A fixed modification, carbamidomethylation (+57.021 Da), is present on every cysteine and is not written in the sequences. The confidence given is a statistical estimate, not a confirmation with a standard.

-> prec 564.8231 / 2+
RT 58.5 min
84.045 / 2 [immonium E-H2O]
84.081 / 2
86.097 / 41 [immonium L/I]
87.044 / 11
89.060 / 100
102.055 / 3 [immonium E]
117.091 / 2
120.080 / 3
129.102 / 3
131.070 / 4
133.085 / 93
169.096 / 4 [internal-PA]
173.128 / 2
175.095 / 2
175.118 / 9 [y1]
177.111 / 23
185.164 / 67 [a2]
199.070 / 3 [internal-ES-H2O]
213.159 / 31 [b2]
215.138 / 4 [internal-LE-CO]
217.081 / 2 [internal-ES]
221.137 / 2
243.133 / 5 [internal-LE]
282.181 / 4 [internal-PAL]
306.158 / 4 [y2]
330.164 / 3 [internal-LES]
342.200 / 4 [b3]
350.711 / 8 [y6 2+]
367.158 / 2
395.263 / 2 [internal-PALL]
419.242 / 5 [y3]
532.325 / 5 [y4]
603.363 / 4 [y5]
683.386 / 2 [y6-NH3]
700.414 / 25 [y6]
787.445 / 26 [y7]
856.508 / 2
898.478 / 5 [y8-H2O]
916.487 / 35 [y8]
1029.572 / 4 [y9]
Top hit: VLESPALLMR - 0.99
Modifications: none
Monoisotopic mass: 1127.6373 Da
Matched intensity: 55%
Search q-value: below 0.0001
Source protein: Bifunctional uridylyltransferase/uridylyl-removing enzyme (glnD, A0A0K2GAR8)
Residues: 364-373

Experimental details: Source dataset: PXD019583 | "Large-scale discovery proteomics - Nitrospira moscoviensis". The biological material was derived from Nitrospira moscoviensis. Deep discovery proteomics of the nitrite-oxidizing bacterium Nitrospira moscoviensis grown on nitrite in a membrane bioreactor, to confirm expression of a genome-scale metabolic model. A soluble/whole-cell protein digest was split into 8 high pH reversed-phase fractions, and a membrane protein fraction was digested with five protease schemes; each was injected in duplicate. The sample: run type: fraction series; strain: M-1; genome: NZ_CP011801.1; material: cells; medium: NOB mineral salts medium with nitrite; setting: membrane bioreactor, steady state; extract: soluble protein fraction, high pH reversed-phase fractionated; fraction: high pH fraction 6. Enzymatic digestion was performed using trypsin. Data acquired on Q Exactive.